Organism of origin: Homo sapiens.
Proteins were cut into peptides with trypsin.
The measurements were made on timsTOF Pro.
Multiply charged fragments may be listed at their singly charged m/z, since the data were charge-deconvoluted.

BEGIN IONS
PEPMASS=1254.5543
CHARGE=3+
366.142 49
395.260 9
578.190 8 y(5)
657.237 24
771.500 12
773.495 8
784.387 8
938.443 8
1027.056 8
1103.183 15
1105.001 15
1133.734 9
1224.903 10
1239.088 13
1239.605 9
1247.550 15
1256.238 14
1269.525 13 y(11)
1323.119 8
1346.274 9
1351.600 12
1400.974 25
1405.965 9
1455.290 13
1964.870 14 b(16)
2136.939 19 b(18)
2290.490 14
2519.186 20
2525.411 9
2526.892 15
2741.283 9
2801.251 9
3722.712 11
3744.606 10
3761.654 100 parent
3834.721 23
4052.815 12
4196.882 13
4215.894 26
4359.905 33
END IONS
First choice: AAC(cam)EQLHQQQQQQQEETAAATLLLQGEEEGEED with a sodium ion in place of a proton (+21.982 Da); the site is not settled (0.40)
Measured neutral mass: 3760.641 Da